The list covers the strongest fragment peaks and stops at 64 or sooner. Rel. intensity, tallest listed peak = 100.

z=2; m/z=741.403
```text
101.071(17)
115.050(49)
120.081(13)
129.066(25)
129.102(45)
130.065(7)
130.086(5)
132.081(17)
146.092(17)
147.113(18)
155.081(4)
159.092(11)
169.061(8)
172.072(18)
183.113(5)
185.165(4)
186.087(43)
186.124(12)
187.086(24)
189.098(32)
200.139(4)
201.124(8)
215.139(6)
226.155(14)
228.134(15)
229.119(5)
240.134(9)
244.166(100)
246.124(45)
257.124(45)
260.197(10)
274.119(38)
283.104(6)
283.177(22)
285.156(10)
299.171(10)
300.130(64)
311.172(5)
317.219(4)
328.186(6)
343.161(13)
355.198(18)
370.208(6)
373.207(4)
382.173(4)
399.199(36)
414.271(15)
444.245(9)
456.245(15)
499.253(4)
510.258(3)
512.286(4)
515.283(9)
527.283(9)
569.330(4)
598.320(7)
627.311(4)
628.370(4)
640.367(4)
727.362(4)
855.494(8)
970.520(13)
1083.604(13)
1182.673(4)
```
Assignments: 101.07: imm Q, 115.05: b1, 129.10: y1-H2O, 130.09: y1-NH3, 147.11: y1, 172.07: b2, 226.16: y2-H2O, 244.17: y2, 283.10: b3-NH3, 285.16: int GQV, 299.17: int NLA, 300.13: b3, 328.19: int VLD, 343.16: int DIN, 355.20: y3-H2O, 370.21: int NLAA, 373.21: y3, 382.17: b4-NH3, 399.20: b4, 444.25: y4, 456.25: int QVLD, 512.29: b5, 515.28: y5, 627.31: b6, 628.37: y6, 855.49: y8, 970.52: y9, 1083.60: y10, 1182.67: y11
ID: [Carbamyl]-AGQVLDINLAAEPK
Match confidence: 99%
PTMs: carbamylation on the N-terminus | Formula: C64H108N18O22 | Explained intensity: 52% | Backbone bonds with an ion: 12 of 13 | Source protein: Heterogeneous nuclear ribonucleoproteins C1/C2 (HNRNPC, P07910) | Measured neutral mass: 1480.791 Da

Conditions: The biological material was derived from Homo sapiens. Experimental condition: clinical group: histologically normal; time: adult; material: monocytes; extract: basic reversed-phase peptide fractionation; method: basic reversed-phase fractionation, LTQ Orbitrap Velos; fraction: 09. Fragmentation: HCD.